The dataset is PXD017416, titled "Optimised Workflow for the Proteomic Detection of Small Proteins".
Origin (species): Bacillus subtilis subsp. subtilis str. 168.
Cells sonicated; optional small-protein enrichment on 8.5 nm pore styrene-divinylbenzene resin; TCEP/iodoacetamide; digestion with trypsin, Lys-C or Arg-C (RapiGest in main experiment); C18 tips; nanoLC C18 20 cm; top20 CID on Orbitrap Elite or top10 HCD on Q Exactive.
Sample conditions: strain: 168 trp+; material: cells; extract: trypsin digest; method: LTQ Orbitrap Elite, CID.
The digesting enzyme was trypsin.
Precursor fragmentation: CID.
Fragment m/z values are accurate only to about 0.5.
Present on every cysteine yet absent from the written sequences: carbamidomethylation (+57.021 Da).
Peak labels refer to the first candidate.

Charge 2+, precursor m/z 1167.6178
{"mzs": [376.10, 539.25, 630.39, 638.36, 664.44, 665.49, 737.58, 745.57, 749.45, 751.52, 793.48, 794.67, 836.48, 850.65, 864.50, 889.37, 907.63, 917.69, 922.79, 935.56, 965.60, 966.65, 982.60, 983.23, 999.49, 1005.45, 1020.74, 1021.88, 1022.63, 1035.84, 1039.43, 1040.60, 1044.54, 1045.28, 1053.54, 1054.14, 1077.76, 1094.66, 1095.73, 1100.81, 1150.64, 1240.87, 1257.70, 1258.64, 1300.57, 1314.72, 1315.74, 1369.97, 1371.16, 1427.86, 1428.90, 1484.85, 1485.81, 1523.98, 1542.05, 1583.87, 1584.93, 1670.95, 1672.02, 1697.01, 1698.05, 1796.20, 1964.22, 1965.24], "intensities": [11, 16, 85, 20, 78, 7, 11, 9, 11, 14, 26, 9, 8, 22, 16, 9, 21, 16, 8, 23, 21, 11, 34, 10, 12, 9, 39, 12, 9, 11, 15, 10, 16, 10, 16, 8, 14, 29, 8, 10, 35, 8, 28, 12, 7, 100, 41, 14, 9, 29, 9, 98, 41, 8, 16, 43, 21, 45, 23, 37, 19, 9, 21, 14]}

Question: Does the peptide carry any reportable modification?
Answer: Nope.

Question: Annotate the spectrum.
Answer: 664.44 = y6 | 793.48 = y7 +E | 864.50 = y8 +A | 965.60 = y9 +T | 1094.66 = y10 +E | 1257.70 = y11 +Y | 1314.72 = y12 +G | 1427.86 = y13 +I | 1484.85 = y14 +G | 1583.87 = y15 +V | 1697.01 = y16 +I | 1796.20 = y17 +V | 1964.22 = y19 +PA | 982.60 = y19++ | 1039.43 = y20++ +I | 638.36 = b7 | 751.52 = b8 +I | 850.65 = b9 +V | 907.63 = b10 +G | 1020.74 = b11 +I | 1077.76 = b12 +G | 1240.87 = b13 +Y | 1369.97 = b14 +E | 1542.05 = b16 +TA | 1670.95 = b17 +E | 1523.98 = b16-H2O | 665.49 = y6 isotope | 794.67 = y7 isotope | 966.65 = y9 isotope | 1021.88 = b11 isotope | 1095.73 = y10 isotope | 1258.64 = y11 isotope | 1315.74 = y12 isotope | 1371.16 = b14 isotope | 1428.90 = y13 isotope | 1485.81 = y14 isotope | 1584.93 = y15 isotope | 1672.02 = b17 isotope | 1698.05 = y16 isotope | 1965.24 = y19 isotope

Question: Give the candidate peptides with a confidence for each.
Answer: TGVIPAVIVGIGYETAEPFSSAR
Match probability: 0.99